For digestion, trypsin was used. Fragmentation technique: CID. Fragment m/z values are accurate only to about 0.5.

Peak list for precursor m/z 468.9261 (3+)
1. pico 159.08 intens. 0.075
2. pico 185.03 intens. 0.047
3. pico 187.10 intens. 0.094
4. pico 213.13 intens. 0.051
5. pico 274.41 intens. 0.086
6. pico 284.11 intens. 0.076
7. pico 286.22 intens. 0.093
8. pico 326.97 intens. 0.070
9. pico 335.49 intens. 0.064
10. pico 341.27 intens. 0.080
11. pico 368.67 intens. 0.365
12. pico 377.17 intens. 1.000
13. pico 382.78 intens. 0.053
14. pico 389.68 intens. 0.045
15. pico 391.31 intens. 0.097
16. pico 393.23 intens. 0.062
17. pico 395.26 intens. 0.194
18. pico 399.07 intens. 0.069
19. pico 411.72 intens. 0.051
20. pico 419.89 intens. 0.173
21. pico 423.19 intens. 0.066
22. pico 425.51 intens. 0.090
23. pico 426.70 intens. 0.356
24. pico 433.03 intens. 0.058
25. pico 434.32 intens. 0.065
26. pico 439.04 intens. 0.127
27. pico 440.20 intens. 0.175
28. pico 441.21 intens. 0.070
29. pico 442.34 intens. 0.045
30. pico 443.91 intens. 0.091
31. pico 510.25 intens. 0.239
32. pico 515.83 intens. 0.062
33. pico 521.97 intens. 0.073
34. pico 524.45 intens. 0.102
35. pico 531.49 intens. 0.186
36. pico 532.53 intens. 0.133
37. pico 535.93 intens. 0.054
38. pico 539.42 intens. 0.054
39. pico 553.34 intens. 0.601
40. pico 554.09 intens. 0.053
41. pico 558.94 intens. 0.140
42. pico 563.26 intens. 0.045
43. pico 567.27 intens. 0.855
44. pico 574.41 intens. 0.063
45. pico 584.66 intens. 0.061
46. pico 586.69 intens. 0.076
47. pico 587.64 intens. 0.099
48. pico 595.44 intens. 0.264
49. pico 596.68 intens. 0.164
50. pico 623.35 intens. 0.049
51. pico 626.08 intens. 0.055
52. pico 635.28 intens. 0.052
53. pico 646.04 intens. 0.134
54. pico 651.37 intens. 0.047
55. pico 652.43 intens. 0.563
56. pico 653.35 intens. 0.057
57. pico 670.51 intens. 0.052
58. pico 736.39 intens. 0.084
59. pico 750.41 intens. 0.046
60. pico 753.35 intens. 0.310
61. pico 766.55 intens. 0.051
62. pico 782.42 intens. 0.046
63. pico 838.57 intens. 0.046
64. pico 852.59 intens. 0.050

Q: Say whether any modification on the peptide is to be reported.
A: Negative.

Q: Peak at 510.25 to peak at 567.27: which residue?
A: A difference of 57.02 is observed; it matches glycine (G), residue mass 57.02.

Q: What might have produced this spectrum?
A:
1) VLQVIVWGDYGR, probability 0.99

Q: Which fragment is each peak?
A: 395.26 is y3 | 510.25 is y4 | 567.27 is y5 | 284.11 is y5++ | 753.35 is y6 | 426.70 is y7++ | 213.13 is b2 | 341.27 is b3 | 440.20 is b4 | 553.34 is b5 | 652.43 is b6 | 838.57 is b7 | 419.89 is b7++ | 377.17 is y6++ or y3-H2O | 159.08 is immonium W | 441.21 is b4 M+1

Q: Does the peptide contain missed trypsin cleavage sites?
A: Missed sites: 0.